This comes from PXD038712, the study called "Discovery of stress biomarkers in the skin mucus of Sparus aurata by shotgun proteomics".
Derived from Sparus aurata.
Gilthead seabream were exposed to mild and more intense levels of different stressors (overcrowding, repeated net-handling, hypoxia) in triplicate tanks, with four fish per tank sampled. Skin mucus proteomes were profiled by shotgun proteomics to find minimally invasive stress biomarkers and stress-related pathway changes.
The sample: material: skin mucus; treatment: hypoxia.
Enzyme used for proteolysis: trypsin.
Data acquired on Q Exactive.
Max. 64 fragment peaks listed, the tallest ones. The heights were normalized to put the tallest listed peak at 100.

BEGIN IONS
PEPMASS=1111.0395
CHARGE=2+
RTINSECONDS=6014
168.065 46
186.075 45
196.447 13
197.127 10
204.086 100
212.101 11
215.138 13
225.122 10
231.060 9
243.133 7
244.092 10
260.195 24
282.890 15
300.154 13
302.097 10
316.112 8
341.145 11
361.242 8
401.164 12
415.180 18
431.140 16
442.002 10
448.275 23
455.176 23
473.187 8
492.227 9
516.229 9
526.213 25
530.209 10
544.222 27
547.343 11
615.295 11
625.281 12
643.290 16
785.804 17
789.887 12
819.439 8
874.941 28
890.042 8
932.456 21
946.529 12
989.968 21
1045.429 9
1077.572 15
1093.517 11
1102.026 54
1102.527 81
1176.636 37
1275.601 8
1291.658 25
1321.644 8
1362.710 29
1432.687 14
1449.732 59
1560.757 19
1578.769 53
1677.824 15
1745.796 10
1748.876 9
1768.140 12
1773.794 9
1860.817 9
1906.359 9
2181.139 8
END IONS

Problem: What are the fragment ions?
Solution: a2 (215.138); b2-H2O (225.122); internal DD (231.060); b2 (243.133); y2 (260.195); internal AVE (300.154); internal DDA (302.097); y3 (361.242); internal DDAV (401.164); internal LDDA (415.180); y4 (448.275); b4-H2O (455.176); b4 (473.187); a5 (516.229); b5-H2O (526.213); b5 (544.222); y5 (547.343); a6 (615.295); b6-H2O (625.281); b6 (643.290); y14^2+ (789.887); y16^2+ (874.941); y17^2+ (932.456); y8 (946.529); y18^2+ (989.968); b10 (1045.429); y9 (1077.572); p-H2O^2+ (1102.026); p-NH3^2+ (1102.527); y10 (1176.636); y11 (1291.658); y12 (1362.710); y13 (1449.732); y14-H2O (1560.757); y14 (1578.769); y15 (1677.824); a16 (1745.796); y16 (1748.876); b16 (1773.794); b17 (1860.817)

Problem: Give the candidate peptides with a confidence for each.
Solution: ELDDAVESADVMNREVSTLK
ID confidence: near certain